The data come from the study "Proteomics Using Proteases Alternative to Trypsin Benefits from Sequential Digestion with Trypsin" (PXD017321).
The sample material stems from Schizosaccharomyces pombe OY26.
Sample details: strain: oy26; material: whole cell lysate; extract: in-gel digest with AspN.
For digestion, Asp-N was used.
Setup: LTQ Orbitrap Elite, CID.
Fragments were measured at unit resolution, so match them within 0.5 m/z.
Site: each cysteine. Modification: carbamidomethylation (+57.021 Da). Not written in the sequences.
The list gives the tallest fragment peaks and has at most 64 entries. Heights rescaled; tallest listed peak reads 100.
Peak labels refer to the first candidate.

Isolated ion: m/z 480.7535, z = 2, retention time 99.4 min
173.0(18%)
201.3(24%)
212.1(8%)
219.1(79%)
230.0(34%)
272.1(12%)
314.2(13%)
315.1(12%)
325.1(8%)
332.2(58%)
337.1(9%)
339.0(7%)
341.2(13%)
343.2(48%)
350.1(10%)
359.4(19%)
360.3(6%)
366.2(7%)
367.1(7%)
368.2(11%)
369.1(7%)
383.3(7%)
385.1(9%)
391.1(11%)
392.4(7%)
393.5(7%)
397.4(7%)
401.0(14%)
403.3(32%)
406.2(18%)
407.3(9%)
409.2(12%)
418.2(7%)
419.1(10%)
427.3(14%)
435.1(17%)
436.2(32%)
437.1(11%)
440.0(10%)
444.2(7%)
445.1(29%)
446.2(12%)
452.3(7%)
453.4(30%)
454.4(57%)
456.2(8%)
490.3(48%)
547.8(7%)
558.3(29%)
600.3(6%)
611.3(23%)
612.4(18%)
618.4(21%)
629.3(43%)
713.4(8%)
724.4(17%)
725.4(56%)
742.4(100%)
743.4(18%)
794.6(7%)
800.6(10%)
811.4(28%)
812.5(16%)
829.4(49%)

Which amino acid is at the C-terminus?
Leucine or isoleucine, written L/I.

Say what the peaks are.
219.1: y2 +SL
332.2: y3 +L
403.3: y4 +A
490.3: y5 +S
618.4: y6 +Q
230.0: b2 +DN
343.2: b3 +L
558.3: b5 +QS
629.3: b6 +A
742.4: b7 +L
829.4: b8 +S
314.2: y3-H2O
600.3: y6-H2O
713.4: y7-H2O
212.1: b2-H2O
325.1: b3-H2O
611.3: b6-H2O
724.4: b7-H2O
811.4: b8-H2O
743.4: b7 M+1
812.5: b8-H2O M+1

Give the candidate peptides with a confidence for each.
DNLQSALSL (99%)

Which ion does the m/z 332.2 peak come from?
At m/z 332.2 the ion is y3, which denotes the last 3 residues (LSL), charge 1+.